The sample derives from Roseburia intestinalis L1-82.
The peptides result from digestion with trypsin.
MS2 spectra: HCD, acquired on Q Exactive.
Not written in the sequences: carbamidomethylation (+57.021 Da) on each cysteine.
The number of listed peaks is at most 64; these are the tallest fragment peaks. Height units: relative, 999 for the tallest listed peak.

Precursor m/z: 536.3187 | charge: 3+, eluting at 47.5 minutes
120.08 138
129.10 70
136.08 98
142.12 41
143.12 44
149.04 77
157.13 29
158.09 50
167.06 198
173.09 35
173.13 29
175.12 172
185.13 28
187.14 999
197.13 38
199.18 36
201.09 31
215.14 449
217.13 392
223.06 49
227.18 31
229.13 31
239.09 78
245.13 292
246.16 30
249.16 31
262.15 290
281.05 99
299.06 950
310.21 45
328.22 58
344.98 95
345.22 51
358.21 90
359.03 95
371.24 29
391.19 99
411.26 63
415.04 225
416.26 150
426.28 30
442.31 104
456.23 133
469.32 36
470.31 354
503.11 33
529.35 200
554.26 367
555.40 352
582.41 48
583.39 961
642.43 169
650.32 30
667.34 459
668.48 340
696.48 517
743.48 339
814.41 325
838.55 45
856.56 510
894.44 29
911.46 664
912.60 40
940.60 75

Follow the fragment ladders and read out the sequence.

The neutral mass calculated from the precursor m/z 536.3187 and charge 3+ is 1605.934 Da.

y ions read from the C-terminal end; the starting point is water plus a proton (19.018):
y1 175.12: +156.10 = R
y2 262.15: +87.03 = S
y3 391.19: +129.04 = E
y4 554.26: +163.07 = Y
y5 667.34: +113.08 = L/I
y6 814.41: +147.07 = F
y7 911.46: +97.05 = P
Last y ion to whole peptide (MH+): 695.48 = a gap of unknown composition

For the b series, read from the N-terminus and start from a proton (1.007):
b ion 371.24: +370.23 = a gap of unknown composition
b ion 470.31: +99.07 = V
b ion 583.39: +113.08 = L/I
b ion 696.48: +113.09 = L/I
b ion 940.60: +244.12 = a gap, perhaps F + P, or L/I + M

What the steps support is <gap 370.23>VLLPFLYESR; they leave the rest open. Leu and Ile weigh the same, so both are written L.

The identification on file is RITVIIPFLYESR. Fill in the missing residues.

370.23 Da is RIT, whose residues add up to 370.233.
The peptide's calculated mass is 1605.924 Da.

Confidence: 99%
Fragment assignments:
- internal IT-28, 187.14
- b5, 583.39
- y7, 911.46
- b6, 696.48
- y5, 667.34
- internal IT, 215.14
- internal PF-28, 217.13
- y4, 554.26
- b4, 470.31
- a5, 555.40
- a6, 668.48
- y6, 814.41
- internal PF, 245.13
- y2, 262.15
- y1, 175.12
- imm F, 120.08
- y7^2, 456.23
- a4, 442.31
- y3, 391.19
- imm Y, 136.08
- internal IPF, 358.21
- b8, 940.60
- y1-17, 158.09
- a8, 912.60
- internal IT-18, 197.13
- internal II-28, 199.18
- internal II, 227.18
- y5-17, 650.32
- b3, 371.24
- y7-17, 894.44